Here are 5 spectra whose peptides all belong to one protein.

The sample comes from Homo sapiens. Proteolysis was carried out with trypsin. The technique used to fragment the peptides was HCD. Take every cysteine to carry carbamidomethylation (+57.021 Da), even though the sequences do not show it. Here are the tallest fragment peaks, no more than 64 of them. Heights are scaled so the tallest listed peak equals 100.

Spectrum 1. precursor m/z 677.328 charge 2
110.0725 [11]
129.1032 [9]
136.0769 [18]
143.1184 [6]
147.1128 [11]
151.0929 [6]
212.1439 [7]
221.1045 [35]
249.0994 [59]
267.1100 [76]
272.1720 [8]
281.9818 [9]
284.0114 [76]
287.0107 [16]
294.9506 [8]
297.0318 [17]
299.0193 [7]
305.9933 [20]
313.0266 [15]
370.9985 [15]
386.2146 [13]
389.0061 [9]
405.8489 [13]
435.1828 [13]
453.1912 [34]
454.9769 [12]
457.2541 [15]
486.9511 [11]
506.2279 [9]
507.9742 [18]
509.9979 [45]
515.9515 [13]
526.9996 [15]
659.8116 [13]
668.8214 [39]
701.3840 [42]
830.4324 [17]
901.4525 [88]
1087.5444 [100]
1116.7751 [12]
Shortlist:
#1 EHWAEMLANPR - 99%
Fragment annotation: immonium H 110.0725, b2-H2O 249.0994, b2 267.1100, y2 272.1720, y3 386.2146, b3-H2O 435.1828, b3 453.1912, y4 457.2541, p-NH3++ 668.8214, y6 701.3840, y7 830.4324, y8 901.4525, y9 1087.5444

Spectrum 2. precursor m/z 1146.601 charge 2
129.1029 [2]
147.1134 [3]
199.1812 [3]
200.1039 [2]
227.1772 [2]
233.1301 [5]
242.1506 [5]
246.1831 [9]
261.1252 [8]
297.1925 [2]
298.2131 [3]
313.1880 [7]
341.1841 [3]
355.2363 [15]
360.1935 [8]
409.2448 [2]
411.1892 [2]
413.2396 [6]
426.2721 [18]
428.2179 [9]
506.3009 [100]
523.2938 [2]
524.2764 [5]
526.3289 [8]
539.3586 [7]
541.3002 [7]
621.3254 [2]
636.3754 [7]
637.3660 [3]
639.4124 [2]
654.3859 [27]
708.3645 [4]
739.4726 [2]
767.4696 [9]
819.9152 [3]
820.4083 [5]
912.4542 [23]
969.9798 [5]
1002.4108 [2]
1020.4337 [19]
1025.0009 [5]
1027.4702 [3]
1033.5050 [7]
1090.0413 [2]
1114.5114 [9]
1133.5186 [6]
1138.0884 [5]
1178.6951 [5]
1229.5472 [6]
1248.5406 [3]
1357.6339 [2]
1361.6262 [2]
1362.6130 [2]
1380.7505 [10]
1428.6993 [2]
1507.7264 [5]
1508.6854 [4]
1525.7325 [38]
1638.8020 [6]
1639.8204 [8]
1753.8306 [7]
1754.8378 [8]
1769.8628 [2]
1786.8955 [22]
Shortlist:
#1 ILQALDLPAKDSN(deam)GFSDPYVK - 99%
Fragment annotation: y1-H2O 129.1029, y1 147.1134, a2 199.1812, int QA 200.1039, b2 227.1772, int PY-CO 233.1301, int LQ 242.1506, y2 246.1831, int PY 261.1252, int PAK 297.1925, int LQA 313.1880, b3 355.2363, int PYV 360.1935, y3 409.2448, int ALDL 413.2396, b4 426.2721, int QALD 428.2179, y4 506.3009, b5 539.3586, y5 621.3254, b6-H2O 636.3754, b6-NH3 637.3660, b6 654.3859, y6 708.3645, a7 739.4726, b7 767.4696, y15++ 819.9152, y8 912.4542, y19-NH3++ 1025.0009, y9 1027.4702, y19++ 1033.5050, y20++ 1090.0413, y10 1114.5114, p-NH3++ 1138.0884, b11 1178.6951, y11 1229.5472, y12 1357.6339, b13 1380.7505, y13 1428.6993, y14-H2O 1507.7264, y14-NH3 1508.6854, y14 1525.7325, y15 1638.8020, y16 1753.8306, y16 13C 1754.8378, b17-NH3 1769.8628, b17 1786.8955

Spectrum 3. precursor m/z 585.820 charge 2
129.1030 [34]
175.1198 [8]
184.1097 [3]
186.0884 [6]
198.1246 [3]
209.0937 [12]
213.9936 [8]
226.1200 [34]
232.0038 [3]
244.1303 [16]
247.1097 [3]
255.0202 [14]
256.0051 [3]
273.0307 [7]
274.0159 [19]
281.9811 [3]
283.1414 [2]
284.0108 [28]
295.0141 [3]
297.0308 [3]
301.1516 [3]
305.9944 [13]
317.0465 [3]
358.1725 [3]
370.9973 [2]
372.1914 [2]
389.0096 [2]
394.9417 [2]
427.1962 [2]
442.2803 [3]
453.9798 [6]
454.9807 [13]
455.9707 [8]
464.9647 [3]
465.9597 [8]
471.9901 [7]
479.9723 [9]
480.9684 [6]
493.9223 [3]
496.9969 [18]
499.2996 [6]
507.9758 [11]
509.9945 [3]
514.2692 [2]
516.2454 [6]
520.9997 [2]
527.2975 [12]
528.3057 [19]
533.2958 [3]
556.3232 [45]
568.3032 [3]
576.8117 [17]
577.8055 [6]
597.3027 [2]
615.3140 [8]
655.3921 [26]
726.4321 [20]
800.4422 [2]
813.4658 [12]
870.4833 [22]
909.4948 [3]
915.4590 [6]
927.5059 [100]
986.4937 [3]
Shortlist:
#1 DKGGSAVGGGPLR - 99%
Fragment annotation: y1 175.1198, b2-H2O 226.1200, b2 244.1303, b3-H2O 283.1414, b3 301.1516, b4 358.1725, b5-H2O 427.1962, y4 442.2803, y5 499.2996, b6 516.2454, y12++ 528.3057, y6 556.3232, p-H2O++ 576.8117, b7-H2O 597.3027, b7 615.3140, y7 655.3921, y8 726.4321, y9 813.4658, y10 870.4833, y11-H2O 909.4948, y11 927.5059

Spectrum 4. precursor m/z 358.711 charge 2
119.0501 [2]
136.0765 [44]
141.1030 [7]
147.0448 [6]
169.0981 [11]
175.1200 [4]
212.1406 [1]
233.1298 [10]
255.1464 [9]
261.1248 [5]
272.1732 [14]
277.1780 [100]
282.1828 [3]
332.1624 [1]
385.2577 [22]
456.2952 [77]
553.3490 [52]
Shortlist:
#1 YPALPR - 99%
Fragment annotation: immonium Y 136.0765, int PA-CO 141.1030, int PA 169.0981, y1 175.1200, a2 233.1298, y2-NH3 255.1464, b2 261.1248, y2 272.1732, y5++ 277.1780, int PAL 282.1828, b3 332.1624, y3 385.2577, y4 456.2952, y5 553.3490

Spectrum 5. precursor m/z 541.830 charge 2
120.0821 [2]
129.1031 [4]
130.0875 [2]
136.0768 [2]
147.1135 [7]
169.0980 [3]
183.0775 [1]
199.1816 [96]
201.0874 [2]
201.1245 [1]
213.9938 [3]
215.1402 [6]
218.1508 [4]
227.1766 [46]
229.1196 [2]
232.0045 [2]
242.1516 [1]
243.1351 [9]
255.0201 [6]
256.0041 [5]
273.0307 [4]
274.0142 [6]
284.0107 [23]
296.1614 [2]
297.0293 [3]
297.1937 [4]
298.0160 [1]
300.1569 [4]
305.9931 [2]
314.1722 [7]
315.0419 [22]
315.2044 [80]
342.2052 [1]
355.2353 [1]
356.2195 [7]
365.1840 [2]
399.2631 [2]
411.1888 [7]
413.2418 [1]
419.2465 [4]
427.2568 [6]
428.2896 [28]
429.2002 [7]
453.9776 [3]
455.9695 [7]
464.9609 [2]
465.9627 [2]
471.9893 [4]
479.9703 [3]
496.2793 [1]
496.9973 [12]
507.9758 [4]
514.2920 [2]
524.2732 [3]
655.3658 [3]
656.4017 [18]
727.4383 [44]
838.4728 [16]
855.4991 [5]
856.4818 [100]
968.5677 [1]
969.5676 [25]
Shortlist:
#1 ILQ(deam)ALDLPAK - 99%
Fragment annotation: y1-H2O 129.1031, y1-NH3 130.0875, y1 147.1135, int PA 169.0980, a2 199.1816, int Q(deam)A 201.0874, y2-NH3 201.1245, int LQ(deam)-CO 215.1402, y2 218.1508, b2 227.1766, int LD 229.1196, int LQ(deam) 243.1351, y3-H2O 297.1937, int ALD 300.1569, int LQ(deam)A 314.1722, y3 315.2044, int LDL 342.2052, b3 356.2195, a4 399.2631, int ALDL 413.2418, b4 427.2568, y4 428.2896, int Q(deam)ALD 429.2002, b6 655.3658, y6 656.4017, y7 727.4383, y8-H2O 838.4728, y8 856.4818, y9 969.5676

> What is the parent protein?
Synaptotagmin-3 (SYT3, Q9BQG1).

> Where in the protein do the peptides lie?
DKGGSAVGGGPLR (85-97), YPALPR (226-231), ILQALDLPAK (320-329), ILQALDLPAKDSNGFSDPYVK (320-340), EHWAEMLANPR (548-558).

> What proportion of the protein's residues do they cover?
That is 51 of 590 residues, so 9%.